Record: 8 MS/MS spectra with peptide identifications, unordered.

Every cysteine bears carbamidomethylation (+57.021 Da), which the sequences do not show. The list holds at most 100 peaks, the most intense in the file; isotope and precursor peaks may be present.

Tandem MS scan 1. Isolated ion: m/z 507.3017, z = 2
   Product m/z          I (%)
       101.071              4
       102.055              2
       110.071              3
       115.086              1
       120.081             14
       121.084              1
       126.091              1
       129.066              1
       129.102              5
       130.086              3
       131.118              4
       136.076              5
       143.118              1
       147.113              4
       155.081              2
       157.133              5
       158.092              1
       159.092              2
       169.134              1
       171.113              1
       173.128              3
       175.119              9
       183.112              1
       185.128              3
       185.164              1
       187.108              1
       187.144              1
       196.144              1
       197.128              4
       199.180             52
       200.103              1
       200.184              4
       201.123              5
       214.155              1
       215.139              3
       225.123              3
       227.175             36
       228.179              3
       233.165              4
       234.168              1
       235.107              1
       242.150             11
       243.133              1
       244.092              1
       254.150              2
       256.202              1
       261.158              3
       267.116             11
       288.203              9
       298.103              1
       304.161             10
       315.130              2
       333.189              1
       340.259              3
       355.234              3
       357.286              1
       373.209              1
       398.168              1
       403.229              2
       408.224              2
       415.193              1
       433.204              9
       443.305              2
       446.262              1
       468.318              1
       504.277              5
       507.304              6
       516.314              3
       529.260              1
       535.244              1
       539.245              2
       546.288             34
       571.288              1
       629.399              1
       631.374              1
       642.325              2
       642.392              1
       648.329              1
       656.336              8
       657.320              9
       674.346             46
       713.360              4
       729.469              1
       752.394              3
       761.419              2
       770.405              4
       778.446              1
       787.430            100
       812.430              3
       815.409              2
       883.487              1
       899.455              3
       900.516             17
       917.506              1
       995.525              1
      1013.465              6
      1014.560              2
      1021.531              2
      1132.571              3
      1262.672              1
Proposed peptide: LLLQIEER (0.99)
Calculated mass: 1012.5917 Da
Neutral mass: 1012.589 Da
Peak assignments:
mz,ion
101.07,immonium Q
102.06,immonium E
158.09,y1-NH3
175.12,y1
199.18,a2
200.18,a2 M+1
214.16,int. LQ-CO
215.14,int. IE-CO
225.12,int. IE-H2O
227.18,b2
228.18,b2 M+1
242.15,int. LQ
243.13,int. IE
304.16,y2
340.26,b3
355.23,int. LLQ
415.19,y3-H2O
433.20,y3
468.32,b4
507.30,p²⁺
529.26,y4-NH3
546.29,y4
656.34,y5-H2O
657.32,y5-NH3
674.35,y5
770.41,y6-NH3
787.43,y6
883.49,y7-NH3
900.52,y7

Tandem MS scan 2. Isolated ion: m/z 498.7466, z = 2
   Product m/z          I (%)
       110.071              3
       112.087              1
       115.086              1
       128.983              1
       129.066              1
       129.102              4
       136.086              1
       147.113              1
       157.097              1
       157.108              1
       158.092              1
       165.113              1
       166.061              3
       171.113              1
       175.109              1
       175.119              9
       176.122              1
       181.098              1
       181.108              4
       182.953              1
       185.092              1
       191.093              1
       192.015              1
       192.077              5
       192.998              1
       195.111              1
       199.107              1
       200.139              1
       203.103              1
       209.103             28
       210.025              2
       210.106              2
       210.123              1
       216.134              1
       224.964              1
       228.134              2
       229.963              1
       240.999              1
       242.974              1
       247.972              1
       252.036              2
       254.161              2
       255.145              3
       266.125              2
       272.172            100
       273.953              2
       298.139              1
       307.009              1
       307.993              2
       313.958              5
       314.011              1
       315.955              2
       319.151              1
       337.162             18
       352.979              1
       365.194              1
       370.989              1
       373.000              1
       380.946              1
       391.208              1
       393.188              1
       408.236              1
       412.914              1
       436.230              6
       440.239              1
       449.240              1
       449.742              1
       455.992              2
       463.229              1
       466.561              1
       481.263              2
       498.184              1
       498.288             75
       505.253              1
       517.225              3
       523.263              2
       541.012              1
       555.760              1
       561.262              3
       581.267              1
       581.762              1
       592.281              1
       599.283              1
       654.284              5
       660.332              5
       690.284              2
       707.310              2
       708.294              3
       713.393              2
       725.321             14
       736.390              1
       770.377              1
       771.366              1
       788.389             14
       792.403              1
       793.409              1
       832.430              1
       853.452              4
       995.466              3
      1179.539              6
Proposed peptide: AHQVSSDPR (0.99)
Calculated mass: 995.4785 Da
Neutral mass: 995.479 Da
Peak assignments:
mz,ion
110.07,immonium H
112.09,immonium R-NH3
157.11,y1-H2O
158.09,y1-NH3
175.12,y1
176.12,y1 M+1
181.11,a2
191.09,b2-H2O
200.14,int. QV-CO
209.10,b2
210.11,b2 M+1
228.13,int. QV
254.16,y2-H2O
255.15,y2-NH3
266.13,int. HQ
272.17,y2
319.15,b3-H2O
337.16,b3
365.19,int. HQV
408.24,a4
436.23,b4
463.23,y8²⁺
505.25,b5-H2O
523.26,b5
561.26,y5
592.28,b6-H2O
660.33,y6
707.31,b7-H2O
708.29,b7-NH3
725.32,b7
770.38,y7-H2O
771.37,y7-NH3
788.39,y7

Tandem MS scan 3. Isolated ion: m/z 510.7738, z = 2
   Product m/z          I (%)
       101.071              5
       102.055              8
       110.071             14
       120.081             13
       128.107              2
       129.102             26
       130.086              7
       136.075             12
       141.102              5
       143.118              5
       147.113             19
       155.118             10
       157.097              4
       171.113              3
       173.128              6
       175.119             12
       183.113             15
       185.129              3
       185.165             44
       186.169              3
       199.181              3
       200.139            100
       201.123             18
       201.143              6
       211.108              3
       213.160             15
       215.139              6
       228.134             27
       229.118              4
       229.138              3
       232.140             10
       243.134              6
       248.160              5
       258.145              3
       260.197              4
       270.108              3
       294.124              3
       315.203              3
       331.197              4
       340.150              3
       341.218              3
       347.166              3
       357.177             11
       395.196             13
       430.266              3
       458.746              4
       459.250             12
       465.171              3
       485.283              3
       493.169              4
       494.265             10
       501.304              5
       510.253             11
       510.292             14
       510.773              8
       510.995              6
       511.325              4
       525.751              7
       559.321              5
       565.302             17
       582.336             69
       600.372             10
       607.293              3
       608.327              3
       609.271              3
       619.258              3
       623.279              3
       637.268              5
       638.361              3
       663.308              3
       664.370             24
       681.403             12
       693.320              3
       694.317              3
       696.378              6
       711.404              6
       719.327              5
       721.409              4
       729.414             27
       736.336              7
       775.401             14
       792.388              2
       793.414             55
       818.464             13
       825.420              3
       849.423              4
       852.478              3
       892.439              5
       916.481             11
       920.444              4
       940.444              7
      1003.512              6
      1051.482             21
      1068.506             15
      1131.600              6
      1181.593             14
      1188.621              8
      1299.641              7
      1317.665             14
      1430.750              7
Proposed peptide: NIEVAVM[+15.9949]TK (0.99)
Calculated mass: 1019.5321 Da
Neutral mass: 1019.533 Da
Peak assignments:
mz,ion
102.06,immonium E
129.10,y1-H2O
130.09,y1-NH3
147.11,y1
200.14,a2
201.14,a2 M+1
211.11,b2-NH3
228.13,b2
229.14,b2 M+1
248.16,y2
331.20,y3-CH4SO
340.15,b3-NH3
357.18,b3
395.20,y3
430.27,y4-CH4SO
494.27,y4
501.30,y5-CH4SO
510.77,p²⁺
565.30,y5
600.37,y6-CH4SO
664.37,y6
729.41,y7-CH4SO
775.40,y7-H2O
793.41,y7

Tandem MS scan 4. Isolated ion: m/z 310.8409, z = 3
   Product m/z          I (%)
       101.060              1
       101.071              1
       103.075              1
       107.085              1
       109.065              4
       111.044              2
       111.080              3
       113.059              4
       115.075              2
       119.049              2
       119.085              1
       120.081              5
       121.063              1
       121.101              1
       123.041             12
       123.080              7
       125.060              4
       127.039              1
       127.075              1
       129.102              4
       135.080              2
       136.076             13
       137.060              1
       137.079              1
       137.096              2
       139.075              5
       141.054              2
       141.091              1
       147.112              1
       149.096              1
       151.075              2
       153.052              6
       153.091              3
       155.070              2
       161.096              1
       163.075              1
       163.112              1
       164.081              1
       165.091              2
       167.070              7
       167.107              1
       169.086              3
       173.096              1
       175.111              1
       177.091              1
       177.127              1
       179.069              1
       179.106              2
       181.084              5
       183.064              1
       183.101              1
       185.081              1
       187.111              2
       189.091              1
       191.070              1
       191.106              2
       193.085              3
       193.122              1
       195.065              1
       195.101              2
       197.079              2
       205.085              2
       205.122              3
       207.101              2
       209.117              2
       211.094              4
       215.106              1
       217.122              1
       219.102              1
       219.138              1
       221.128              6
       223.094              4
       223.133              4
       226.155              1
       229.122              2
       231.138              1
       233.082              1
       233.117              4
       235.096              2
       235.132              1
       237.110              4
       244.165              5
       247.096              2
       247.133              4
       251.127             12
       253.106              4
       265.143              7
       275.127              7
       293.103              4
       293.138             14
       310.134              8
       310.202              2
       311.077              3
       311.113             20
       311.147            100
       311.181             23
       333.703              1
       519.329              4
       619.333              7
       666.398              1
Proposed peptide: YTFFKPK (0.90)
Calculated mass: 929.5011 Da
Neutral mass: 929.501 Da
Peak assignments:
mz,ion
120.08,immonium F
129.10,y1-H2O
136.08,immonium Y
137.08,immonium Y M+1
147.11,y1
226.16,y2-H2O
244.17,y2
333.70,y5²⁺
519.33,y4
666.40,y5

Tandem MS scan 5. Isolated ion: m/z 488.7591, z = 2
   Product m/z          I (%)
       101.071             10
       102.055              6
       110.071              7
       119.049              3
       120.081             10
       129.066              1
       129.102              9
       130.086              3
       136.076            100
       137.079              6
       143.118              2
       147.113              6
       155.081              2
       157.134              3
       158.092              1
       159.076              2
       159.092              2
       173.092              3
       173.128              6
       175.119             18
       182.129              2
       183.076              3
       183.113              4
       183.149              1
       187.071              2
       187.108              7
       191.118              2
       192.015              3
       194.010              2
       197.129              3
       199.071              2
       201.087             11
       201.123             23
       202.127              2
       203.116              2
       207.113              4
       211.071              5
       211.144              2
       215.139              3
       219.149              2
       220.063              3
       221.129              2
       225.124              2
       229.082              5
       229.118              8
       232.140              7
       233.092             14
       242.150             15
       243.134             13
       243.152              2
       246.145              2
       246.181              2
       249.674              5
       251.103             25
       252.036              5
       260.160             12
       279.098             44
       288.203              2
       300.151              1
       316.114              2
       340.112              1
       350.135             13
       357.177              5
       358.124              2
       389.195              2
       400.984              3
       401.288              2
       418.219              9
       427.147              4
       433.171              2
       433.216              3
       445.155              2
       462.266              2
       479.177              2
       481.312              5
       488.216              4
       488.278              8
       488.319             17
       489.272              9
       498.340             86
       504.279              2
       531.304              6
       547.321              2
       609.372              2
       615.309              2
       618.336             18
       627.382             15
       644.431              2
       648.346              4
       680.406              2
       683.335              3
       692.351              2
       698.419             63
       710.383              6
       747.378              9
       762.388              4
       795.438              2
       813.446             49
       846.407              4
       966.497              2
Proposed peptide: YDAEPLLR (0.99)
Calculated mass: 975.5025 Da
Neutral mass: 975.504 Da
Peak assignments:
mz,ion
102.06,immonium E
136.08,immonium Y
137.08,immonium Y M+1
158.09,y1-NH3
159.08,int. DA-CO
173.09,int. AE-CO
175.12,y1
183.08,int. AE-H2O
183.15,int. PL-CO
187.07,int. DA
201.09,int. AE
211.14,int. PL
249.67,y4²⁺
251.10,a2
279.10,b2
288.20,y2
316.11,int. DAE
350.14,b3
401.29,y3
479.18,b4
481.31,y4-NH3
498.34,y4
609.37,y5-H2O
627.38,y5
680.41,y6-H2O
698.42,y6
795.44,y7-H2O
813.45,y7

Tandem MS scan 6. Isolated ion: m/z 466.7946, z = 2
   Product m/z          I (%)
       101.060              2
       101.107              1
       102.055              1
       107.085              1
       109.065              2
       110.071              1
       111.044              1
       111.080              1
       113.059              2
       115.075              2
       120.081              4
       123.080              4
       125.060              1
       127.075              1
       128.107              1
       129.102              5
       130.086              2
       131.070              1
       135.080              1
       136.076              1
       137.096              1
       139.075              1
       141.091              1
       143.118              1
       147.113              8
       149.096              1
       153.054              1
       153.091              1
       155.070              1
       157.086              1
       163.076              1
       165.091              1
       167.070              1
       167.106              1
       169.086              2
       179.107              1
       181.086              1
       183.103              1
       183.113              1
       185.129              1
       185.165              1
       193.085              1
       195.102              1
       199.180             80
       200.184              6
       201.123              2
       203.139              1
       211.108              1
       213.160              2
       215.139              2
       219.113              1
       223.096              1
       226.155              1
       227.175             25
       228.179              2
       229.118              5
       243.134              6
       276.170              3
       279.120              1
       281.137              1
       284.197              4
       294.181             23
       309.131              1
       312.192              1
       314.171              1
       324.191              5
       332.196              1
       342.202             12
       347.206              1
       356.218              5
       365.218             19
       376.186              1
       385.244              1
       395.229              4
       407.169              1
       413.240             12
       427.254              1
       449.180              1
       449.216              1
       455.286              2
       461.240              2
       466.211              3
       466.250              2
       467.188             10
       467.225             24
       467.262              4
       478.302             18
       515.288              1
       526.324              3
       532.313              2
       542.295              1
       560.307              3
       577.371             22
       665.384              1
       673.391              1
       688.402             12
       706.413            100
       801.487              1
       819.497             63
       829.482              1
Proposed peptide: ILEVLAFK (0.99)
Calculated mass: 931.5743 Da
Neutral mass: 931.575 Da
Peak assignments:
mz,ion
101.11,immonium K
102.06,immonium E
120.08,immonium F
129.10,y1-H2O
130.09,y1-NH3
147.11,y1
185.13,int. LA
185.17,int. VL-CO
199.18,a2
200.18,a2 M+1
201.12,int. EV-CO
211.11,int. EV-H2O
213.16,int. VL
215.14,int. LE-CO
219.11,int. AF
227.18,b2
228.18,b2 M+1
229.12,int. EV
243.13,int. LE
276.17,y2-H2O
284.20,int. VLA
294.18,y2
324.19,int. LEV-H2O
332.20,int. LAF
342.20,int. LEV
347.21,y3-H2O
356.22,b3
365.22,y3
413.24,int. EVLA
455.29,b4
478.30,y4
577.37,y5
688.40,y6-H2O
706.41,y6
801.49,y7-H2O
819.50,y7

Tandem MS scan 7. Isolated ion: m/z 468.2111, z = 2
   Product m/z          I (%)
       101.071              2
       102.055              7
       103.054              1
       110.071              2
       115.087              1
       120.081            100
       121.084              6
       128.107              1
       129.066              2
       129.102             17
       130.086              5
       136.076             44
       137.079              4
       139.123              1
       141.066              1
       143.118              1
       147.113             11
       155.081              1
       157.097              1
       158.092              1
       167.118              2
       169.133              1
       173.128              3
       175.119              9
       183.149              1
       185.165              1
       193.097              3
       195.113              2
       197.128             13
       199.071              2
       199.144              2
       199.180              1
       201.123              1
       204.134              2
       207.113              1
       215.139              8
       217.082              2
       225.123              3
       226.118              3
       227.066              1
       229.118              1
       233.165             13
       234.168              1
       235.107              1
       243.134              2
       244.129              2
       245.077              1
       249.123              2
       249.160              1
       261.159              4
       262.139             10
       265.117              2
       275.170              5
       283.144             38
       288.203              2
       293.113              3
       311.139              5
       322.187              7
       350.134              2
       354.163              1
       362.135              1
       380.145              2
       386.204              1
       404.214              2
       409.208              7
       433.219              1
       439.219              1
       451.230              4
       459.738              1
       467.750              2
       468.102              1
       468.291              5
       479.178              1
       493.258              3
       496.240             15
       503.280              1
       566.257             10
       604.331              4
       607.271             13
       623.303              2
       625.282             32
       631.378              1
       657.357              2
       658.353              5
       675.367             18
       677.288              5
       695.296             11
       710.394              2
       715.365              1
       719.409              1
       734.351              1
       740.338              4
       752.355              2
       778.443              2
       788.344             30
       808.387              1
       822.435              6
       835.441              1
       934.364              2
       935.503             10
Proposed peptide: FYESFDK (0.99)
Calculated mass: 934.4072 Da
Neutral mass: 934.408 Da
Peak assignments:
mz,ion
102.06,immonium E
120.08,immonium F
121.08,immonium F M+1
129.10,y1-H2O
130.09,y1-NH3
136.08,immonium Y
137.08,immonium Y M+1
147.11,y1
199.07,int. ES-H2O
207.11,int. SF-CO
217.08,int. ES
235.11,int. SF
244.13,y2-H2O
262.14,y2
265.12,int. YE-CO
283.14,a2
293.11,int. YE
311.14,b2
350.13,int. SFD
362.14,int. YES-H2O
380.15,int. YES
409.21,y3
479.18,int. ESFD
496.24,y4
607.27,y5-H2O
625.28,y5
788.34,y6

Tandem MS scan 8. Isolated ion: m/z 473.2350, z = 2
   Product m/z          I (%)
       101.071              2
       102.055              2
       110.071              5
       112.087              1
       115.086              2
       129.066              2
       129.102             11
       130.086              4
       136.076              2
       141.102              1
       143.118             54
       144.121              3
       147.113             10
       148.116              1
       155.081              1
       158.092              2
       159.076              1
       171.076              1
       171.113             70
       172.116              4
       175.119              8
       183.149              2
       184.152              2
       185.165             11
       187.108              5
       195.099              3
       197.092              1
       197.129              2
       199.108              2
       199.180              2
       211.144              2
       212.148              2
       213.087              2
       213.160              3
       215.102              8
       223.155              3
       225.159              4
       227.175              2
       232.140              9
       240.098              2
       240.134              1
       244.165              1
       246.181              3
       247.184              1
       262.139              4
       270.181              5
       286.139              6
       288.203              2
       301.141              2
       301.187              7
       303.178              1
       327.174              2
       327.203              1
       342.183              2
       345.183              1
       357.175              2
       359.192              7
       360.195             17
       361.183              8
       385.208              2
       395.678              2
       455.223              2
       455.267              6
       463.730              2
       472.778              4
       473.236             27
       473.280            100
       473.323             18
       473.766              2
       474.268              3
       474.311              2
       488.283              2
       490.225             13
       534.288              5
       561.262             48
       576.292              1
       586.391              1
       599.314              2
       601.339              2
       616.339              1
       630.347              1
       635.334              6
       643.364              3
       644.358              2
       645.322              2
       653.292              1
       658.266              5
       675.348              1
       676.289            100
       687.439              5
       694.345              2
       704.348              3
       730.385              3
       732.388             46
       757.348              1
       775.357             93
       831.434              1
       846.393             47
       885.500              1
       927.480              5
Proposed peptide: VAVDAEEGR (0.99)
Calculated mass: 944.4563 Da
Neutral mass: 944.455 Da
Peak assignments:
mz,ion
102.06,immonium E
112.09,immonium R-NH3
143.12,a2
144.12,a2 M+1
158.09,y1-NH3
171.11,b2
172.12,b2 M+1
175.12,y1
187.11,int. VD-CO
215.10,int. VD
232.14,y2
270.18,b3
286.14,int. AVD
357.18,int. AVDA
361.18,y3
385.21,b4
473.24,p²⁺
490.23,y4
561.26,y5
676.29,y6
757.35,y7-H2O
775.36,y7
846.39,y8

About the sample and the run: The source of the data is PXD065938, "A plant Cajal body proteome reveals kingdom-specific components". Sample source (organism): Nicotiana benthamiana. The protease here was trypsin. Where isotope peaks gave a fragment's charge, it was converted to its singly charged m/z.